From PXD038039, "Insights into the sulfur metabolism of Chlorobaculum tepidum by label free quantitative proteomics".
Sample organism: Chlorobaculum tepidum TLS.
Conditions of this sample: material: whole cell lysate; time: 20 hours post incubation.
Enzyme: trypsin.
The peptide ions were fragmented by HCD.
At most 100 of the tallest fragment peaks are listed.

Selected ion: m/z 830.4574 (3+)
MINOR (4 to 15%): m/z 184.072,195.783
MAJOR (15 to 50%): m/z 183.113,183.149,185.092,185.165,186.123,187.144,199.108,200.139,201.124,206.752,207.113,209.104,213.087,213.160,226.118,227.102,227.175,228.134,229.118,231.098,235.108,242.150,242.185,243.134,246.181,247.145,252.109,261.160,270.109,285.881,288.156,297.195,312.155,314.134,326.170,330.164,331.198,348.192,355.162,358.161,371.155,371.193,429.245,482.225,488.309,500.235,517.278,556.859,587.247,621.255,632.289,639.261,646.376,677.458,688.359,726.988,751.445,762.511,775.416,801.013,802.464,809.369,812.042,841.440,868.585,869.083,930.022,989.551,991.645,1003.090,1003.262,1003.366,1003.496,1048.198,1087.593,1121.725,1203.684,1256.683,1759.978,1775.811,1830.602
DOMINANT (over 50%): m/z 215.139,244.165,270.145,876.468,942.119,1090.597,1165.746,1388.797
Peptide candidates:
* SSIETLVEEIGKLTLTEASELVK, 98%
Modified residues: none
Molecular formula: C109H189N25O40
Precursor error: -0.8 ppm
Matched intensity: 25%
Cleavages seen: 13 of 22
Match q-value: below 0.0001
Protein's organism: Chlorobaculum tepidum
Precursor neutral mass: 2488.350 Da
Residues whose order the peaks leave open: S1-I3, E4-L6, G11-K12, A18-S19, E20-L21, V22-K23
Identified fragments: y2 = 246.181, b3-H2O = 270.145, b3 = 288.156, internal SIE-H2O = 312.155, internal SIE = 330.164, internal VEE = 358.161, y4 = 488.309, b5-H2O = 500.235, y6 = 646.376, y14^2 = 751.445, y7 = 775.416, y8 = 876.468, y17^2 = 930.022, y9 = 989.551, y10 = 1090.597, y11 = 1203.684, y13 = 1388.797, y16 = 1759.978